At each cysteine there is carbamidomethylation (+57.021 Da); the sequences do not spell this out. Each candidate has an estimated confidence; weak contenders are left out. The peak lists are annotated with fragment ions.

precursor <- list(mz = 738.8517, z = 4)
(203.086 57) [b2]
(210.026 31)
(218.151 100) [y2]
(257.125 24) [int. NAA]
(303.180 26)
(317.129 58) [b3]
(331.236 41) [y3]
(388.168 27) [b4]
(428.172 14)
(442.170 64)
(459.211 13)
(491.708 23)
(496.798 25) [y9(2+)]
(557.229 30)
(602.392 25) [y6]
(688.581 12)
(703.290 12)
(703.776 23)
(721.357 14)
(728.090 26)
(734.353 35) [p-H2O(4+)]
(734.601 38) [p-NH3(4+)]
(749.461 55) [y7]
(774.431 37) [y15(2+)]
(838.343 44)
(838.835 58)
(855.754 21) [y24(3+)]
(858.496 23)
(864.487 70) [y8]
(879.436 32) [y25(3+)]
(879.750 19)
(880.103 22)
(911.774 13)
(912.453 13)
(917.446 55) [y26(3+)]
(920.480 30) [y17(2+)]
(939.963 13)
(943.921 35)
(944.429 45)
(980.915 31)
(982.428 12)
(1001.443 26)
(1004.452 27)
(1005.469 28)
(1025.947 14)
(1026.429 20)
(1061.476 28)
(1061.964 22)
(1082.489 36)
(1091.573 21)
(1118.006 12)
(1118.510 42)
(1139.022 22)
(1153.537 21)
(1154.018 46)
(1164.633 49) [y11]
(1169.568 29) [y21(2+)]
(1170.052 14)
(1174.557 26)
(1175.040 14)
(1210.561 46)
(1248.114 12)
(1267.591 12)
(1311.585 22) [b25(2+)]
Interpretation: AMNAAGVTEVMYEGVNIGDKDFSALIAK and a potassium ion in place of a proton (+37.956 Da), position not fixed by the fragments
Posterior probability: 90%
Observed mass: 2951.378 Da

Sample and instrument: Proteolysis was carried out with trypsin. What were the spectra measured on? Q Exactive.